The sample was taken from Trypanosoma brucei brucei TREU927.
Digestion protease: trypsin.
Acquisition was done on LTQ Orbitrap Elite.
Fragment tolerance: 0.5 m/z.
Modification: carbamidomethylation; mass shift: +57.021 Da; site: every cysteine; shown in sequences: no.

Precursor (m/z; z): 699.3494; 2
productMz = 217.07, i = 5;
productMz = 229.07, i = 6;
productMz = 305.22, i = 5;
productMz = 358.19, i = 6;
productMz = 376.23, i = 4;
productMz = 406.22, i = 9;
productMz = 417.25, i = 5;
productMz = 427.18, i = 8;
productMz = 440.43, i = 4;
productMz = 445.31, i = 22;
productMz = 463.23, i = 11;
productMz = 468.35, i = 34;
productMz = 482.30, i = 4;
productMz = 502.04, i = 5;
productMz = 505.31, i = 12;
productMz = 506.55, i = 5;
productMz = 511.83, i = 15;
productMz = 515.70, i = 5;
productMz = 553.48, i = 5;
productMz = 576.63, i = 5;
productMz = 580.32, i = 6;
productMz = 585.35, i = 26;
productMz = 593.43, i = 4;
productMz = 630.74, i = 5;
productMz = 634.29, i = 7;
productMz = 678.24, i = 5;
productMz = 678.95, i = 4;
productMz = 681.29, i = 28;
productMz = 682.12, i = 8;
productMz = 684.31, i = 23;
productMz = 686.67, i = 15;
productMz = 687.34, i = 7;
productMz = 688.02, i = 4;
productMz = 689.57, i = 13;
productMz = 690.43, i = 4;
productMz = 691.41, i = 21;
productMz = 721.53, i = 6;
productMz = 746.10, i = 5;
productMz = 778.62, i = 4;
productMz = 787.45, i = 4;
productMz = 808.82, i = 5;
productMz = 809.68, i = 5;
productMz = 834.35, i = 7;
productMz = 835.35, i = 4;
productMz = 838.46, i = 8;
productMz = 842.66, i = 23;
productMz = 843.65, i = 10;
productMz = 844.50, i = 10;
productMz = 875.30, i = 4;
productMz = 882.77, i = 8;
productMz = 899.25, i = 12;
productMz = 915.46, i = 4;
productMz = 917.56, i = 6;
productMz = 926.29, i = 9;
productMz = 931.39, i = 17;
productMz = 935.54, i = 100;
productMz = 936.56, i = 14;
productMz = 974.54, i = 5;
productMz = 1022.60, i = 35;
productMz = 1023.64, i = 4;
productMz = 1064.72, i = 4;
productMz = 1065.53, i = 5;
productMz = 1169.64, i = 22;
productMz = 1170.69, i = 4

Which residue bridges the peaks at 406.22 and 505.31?
The interval measures 99.09 and matches valine (V), residue mass 99.07.

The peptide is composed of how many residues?
13 amino acid residues.

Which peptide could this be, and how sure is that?
EVFSPFGEVTSAK, 0.99

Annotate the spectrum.
  229.07 b2
  305.22 y3
  358.19 b3-H2O
  376.23 b3
  406.22 y4
  445.31 b4-H2O
  463.23 b4
  468.35 y9²⁺
  505.31 y5
  511.83 y10²⁺
  585.35 y11²⁺
  634.29 y6
  691.41 y7
  838.46 y8
  917.56 y9-H2O
  935.54 y9
  936.56 y9+i
  974.54 b9-H2O
  1022.60 y10
  1023.64 y10+i
  1065.53 a10
  1169.64 y11
  1170.69 y11+i

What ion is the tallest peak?
At m/z 935.54: y9, corresponding to the last 9 residues (PFGEVTSAK), charge 1+.

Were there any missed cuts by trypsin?
Zero.